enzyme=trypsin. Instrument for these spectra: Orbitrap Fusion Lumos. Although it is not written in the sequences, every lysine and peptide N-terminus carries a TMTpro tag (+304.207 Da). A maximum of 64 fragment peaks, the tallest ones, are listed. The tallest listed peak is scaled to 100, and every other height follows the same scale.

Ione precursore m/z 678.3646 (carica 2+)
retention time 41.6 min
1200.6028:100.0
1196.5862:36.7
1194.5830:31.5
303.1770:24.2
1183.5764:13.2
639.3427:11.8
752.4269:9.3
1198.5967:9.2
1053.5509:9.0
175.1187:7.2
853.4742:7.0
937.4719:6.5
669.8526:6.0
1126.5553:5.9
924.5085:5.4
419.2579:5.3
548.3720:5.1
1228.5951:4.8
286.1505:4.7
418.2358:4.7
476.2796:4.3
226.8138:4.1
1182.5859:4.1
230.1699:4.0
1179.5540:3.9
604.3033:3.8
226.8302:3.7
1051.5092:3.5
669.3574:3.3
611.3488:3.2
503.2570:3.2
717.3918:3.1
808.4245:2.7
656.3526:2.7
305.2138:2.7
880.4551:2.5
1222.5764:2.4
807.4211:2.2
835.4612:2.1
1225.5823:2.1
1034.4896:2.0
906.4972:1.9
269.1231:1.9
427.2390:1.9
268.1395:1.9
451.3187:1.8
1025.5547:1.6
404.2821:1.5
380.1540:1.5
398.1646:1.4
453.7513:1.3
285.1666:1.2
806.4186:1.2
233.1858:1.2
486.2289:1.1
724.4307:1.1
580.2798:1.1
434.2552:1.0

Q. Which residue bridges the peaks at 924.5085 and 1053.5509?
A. A difference of 129.0424 is observed; it matches glutamate (E), residue mass 129.0426.

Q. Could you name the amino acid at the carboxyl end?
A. R, arginine.

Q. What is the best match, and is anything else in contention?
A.
#1 NGYLTAEQR - high, 99%

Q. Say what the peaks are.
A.
175.12  y1
285.17  y2-18
286.15  y2-17
303.18  y2
305.21  intact tag
419.26  b1
476.28  b2
486.23  y4-17
503.26  y4
604.30  y5
611.35  a3
639.34  b3
669.36  precursor-18^2
669.85  precursor-17^2
717.39  y6
724.43  a4
752.43  b4
835.46  b5-18
853.47  b5
880.46  y7
906.50  b6-18
924.51  b6
937.47  y8
1025.55  a7
1053.55  b7

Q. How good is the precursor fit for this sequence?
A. The m/z should be 678.3656 in theory, so the error is -1.4 ppm.

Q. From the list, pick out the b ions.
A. b1, b2, b3, b4, b5, b6 and b7.

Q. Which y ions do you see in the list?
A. y1, y2, y4, y5, y6, y7 and y8.

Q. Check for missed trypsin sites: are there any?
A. Zero.